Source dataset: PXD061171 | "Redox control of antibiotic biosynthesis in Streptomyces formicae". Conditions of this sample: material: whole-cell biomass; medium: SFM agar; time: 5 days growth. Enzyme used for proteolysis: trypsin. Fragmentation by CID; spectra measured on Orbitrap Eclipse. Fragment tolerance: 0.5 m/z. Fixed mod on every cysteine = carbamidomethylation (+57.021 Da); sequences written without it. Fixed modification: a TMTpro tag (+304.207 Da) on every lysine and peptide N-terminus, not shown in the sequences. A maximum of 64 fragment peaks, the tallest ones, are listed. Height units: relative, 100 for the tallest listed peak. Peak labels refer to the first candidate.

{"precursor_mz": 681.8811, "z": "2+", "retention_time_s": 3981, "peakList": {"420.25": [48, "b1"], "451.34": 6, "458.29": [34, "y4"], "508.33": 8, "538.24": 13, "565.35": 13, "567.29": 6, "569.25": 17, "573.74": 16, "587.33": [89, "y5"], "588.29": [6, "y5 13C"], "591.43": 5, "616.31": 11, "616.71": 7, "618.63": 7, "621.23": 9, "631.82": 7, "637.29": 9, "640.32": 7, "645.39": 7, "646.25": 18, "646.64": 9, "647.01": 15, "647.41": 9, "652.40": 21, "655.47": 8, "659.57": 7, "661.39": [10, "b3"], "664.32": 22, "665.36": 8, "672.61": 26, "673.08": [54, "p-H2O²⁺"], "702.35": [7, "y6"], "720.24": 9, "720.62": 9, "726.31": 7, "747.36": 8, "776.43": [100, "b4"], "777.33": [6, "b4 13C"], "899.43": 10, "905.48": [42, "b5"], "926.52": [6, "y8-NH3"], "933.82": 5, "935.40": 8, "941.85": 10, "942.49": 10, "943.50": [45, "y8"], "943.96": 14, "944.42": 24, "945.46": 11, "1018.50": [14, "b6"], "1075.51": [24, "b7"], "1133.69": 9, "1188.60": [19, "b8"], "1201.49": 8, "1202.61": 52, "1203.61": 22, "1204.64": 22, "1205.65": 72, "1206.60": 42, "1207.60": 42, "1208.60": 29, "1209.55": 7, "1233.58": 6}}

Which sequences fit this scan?
DQLDELGIR (99%)

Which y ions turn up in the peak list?
y4, y5, y6 and y8.